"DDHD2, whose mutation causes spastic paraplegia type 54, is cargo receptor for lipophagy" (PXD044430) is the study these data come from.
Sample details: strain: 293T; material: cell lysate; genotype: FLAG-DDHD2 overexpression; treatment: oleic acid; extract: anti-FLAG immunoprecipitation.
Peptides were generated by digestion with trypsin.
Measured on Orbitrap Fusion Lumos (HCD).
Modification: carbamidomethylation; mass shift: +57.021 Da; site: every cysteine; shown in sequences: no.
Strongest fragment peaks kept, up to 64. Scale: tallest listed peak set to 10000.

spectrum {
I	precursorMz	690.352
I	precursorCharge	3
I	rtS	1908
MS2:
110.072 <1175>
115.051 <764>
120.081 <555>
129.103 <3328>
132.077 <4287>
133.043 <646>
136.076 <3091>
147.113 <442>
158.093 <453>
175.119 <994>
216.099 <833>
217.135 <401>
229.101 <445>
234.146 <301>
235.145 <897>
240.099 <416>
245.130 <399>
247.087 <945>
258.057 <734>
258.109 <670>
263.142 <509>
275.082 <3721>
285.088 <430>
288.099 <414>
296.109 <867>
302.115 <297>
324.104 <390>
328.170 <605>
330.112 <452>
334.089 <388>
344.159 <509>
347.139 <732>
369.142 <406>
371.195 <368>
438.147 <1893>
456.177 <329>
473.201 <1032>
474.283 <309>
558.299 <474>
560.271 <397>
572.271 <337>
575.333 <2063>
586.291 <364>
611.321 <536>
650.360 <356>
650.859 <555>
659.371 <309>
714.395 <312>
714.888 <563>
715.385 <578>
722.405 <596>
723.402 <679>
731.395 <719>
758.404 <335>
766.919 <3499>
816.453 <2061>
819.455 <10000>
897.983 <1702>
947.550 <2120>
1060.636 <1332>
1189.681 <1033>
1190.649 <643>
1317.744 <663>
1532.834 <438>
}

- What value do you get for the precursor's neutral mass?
  Computed: 2068.034 Da. Method: (m/z − 1.00728) × 3.

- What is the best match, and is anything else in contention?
  #1 NCYVSQQELKPFPFGVR, almost certain, 99%

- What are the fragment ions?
  m/z 819.455: y7
m/z 275.082: b2
m/z 766.919: y13++
m/z 136.076: immonium Y
m/z 947.550: y8
m/z 575.333: y5
m/z 816.453: y14++
m/z 438.147: b3
m/z 897.983: y15++
m/z 1060.636: y9
m/z 1189.681: y10
m/z 473.201: int. SQQE
m/z 175.119: y1
m/z 247.087: a2
m/z 235.145: int. YV-CO
m/z 296.109: int. CY-CO
m/z 216.099: int. SQ
m/z 258.057: b2-NH3
m/z 723.402: y12++
m/z 258.109: int. QE
m/z 1317.744: y11
m/z 133.043: immonium C(cam)
m/z 722.405: y6
m/z 715.385: y12-NH3++ isotope
m/z 714.888: y12-NH3++
m/z 120.081: immonium F
m/z 650.859: y11-NH3++
m/z 344.159: int. SQQ
m/z 263.142: int. YV
m/z 158.093: y1-NH3
m/z 1532.834: y13
m/z 240.099: int. QE-H2O
m/z 217.135: int. PF-CO
m/z 245.130: int. PF
m/z 324.104: int. CY
m/z 371.195: int. QEL
m/z 758.404: y13-NH3++
m/z 714.395: y12-H2O++
m/z 659.371: y11++
m/z 474.283: y8++

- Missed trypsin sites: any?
  There are none.

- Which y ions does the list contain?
  y1, y5, y6, y7, y8, y9, y10, y11, y12, y13, y14 and y15.

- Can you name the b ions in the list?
  b2 and b3.

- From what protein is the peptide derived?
  Sphingomyelin phosphodiesterase 2 (SMPD2, O60906), residues 220 to 236.